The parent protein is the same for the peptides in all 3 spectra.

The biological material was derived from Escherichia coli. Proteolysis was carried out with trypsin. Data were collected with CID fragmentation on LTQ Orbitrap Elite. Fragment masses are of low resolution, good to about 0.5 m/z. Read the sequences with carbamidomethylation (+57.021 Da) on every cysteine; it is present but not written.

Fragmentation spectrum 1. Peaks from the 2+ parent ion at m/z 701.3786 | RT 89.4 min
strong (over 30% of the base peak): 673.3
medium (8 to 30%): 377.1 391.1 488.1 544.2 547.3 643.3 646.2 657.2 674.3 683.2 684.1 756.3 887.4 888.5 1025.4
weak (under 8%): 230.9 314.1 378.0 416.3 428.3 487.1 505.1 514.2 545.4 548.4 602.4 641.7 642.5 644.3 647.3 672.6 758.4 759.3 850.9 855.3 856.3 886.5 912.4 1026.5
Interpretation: VGEEVEIVGIKET [99%]
Explained peaks: {"y2-H2O": 230.9, "y3": 377.1, "y3 M+1": 378.0, "b5": 514.2, "y5": 547.3, "y5 M+1": 548.4, "b6": 643.3, "b6 M+1": 644.3, "y6": 646.2, "y6 M+1": 647.3, "b7": 756.3, "b8": 855.3, "y8": 888.5, "b9": 912.4, "b10": 1025.4, "b10 M+1": 1026.5}

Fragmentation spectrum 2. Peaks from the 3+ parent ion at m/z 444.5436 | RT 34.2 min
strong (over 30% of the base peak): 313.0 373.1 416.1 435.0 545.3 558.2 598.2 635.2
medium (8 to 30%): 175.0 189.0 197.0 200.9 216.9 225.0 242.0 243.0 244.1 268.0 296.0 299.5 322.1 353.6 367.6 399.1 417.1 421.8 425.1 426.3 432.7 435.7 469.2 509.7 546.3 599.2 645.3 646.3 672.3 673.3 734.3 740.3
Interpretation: KSTCTGVEM(ox)FR [99%]
Explained peaks: {"y1": 175.0, "y2": 322.1, "b7++": 367.6, "y3": 469.2, "y4": 598.2, "y4 M+1": 599.2, "b6": 635.2, "b7": 734.3}

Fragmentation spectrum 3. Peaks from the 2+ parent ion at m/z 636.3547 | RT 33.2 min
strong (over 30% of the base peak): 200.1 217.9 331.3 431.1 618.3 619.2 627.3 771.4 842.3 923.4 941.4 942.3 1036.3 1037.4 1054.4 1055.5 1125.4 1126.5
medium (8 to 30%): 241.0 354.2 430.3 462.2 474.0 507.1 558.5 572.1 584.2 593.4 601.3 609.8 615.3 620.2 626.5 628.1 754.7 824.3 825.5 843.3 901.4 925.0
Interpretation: EEIERGQVLAK [99%]
Explained peaks: {"y2-H2O": 200.1, "y2": 217.9, "b2-H2O": 241.0, "y4": 430.3, "y9++": 507.1, "y6": 615.3, "precursor-H2O++": 627.3, "y7": 771.4, "b7-H2O": 824.3, "b7": 842.3, "b7 M+1": 843.3, "b8-H2O": 923.4, "b8": 941.4, "b8 M+1": 942.3, "b9": 1054.4, "b10": 1125.4, "b10 M+1": 1126.5}

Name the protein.
Elongation factor Tu (tufA, P0A6N3).

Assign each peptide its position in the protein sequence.
VGEEVEIVGIKET (239-251), KSTCTGVEMFR (253-263), EEIERGQVLAK (285-295).

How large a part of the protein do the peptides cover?
Of the 394 residues in the protein, the peptides cover 35, or 9%.